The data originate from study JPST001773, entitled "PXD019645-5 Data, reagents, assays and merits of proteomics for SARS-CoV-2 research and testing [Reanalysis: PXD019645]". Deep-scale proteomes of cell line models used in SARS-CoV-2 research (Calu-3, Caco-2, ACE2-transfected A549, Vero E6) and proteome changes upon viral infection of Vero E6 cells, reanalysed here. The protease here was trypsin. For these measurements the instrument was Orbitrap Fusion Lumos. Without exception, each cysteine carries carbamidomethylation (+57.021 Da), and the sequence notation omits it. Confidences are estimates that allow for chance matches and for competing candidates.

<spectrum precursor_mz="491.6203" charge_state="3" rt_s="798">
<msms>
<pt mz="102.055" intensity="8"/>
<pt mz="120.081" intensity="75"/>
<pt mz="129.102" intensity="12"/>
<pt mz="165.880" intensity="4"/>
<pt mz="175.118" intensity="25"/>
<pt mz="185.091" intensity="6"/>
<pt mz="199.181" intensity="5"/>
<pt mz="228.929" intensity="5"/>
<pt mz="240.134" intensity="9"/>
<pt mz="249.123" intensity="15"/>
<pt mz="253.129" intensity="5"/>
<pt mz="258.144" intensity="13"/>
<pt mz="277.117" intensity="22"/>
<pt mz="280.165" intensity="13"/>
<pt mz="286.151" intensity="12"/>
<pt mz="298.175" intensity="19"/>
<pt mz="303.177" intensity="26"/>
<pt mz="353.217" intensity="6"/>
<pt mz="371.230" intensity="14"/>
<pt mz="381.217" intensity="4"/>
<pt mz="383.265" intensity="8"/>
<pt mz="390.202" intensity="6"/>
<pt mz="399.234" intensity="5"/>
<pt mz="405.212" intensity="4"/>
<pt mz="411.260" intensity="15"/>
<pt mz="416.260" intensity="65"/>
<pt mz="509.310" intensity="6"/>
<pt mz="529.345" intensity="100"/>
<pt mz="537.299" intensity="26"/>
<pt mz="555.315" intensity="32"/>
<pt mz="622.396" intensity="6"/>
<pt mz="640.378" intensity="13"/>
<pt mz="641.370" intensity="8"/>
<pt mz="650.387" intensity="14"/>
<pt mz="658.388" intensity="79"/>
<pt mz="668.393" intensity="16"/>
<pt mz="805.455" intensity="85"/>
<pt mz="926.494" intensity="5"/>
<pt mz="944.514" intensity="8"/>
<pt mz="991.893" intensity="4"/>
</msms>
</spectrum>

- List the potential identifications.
    EKPSLIFEILQR [0.99]

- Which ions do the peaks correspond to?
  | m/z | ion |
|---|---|
| 102.055 | a(1) |
| 120.081 | imm F |
| 175.118 | y(1) |
| 185.091 | internal PS |
| 240.134 | b(2)-H2O |
| 249.123 | internal FE-CO |
| 258.144 | b(2) |
| 277.117 | internal FE |
| 280.165 | internal PSL-H2O |
| 286.151 | y(2)-NH3 |
| 298.175 | internal PSL |
| 303.177 | y(2) |
| 390.202 | internal IFE |
| 399.234 | y(3)-NH3 |
| 411.260 | internal PSLI |
| 416.260 | y(3) |
| 529.345 | y(4) |
| 537.299 | b(5)-H2O |
| 555.315 | b(5) |
| 640.378 | y(5)-H2O |
| 650.387 | b(6)-H2O |
| 658.388 | y(5) |
| 668.393 | b(6) |
| 805.455 | y(6) |
| 926.494 | b(8)-H2O |
| 944.514 | b(8) |

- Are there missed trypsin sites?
  Zero missed sites.

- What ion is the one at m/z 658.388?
  The peak at m/z 658.388 belongs to y(5), i.e. the last 5 residues (EILQR), charge 1+.